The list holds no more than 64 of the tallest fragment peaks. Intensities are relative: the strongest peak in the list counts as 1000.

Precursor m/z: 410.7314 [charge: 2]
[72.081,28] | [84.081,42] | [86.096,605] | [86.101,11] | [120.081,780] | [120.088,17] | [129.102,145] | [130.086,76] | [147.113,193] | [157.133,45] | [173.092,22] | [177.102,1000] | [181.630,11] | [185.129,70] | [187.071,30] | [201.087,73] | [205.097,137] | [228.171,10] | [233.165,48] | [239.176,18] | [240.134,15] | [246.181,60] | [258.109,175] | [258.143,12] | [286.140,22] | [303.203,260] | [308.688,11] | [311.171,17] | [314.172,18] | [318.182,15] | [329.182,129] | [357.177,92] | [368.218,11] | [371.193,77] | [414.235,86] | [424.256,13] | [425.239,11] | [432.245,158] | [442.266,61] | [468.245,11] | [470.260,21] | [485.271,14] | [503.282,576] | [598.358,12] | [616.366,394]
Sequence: GFIAEGVK (prob. 99%)
Formula: C38H61N9O11; Bonds covered: 6 of 7; Observed mass: 819.448 Da; Residues the ladder does not order: G1-F2
Peak identities:
immonium V 72.081
immonium K-NH3 84.081
immonium L/I 86.096
immonium F 120.081
y1-H2O 129.102
y1-NH3 130.086
y1 147.113
internal IA-CO 157.133
internal AE-CO 173.092
a2 177.102
internal IA 185.129
internal EG 187.071
internal AE 201.087
b2 205.097
y2-H2O 228.171
y2 246.181
internal AEG 258.109
internal EGV 286.140
y3 303.203
y6++ 308.688
internal IAE 314.172
b3 318.182
internal AEGV 357.177
internal IAEG 371.193
y4-H2O 414.235
y4 432.245
y5-H2O 485.271
y5 503.282
y6-H2O 598.358
y6 616.366

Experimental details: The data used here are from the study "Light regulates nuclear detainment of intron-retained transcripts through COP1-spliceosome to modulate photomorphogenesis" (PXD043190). Origin (species): Arabidopsis thaliana. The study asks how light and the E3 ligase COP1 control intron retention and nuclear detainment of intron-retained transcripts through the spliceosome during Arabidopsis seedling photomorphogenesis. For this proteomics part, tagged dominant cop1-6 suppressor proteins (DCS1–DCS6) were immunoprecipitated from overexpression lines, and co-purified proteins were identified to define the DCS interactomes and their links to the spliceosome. The sample: genotype: DCS1 overexpression (YFP tag); treatment: immunoprecipitation bait DCS1 (YFP tag). Digested with trypsin. Instrument: Orbitrap Fusion (fragmentation by HCD).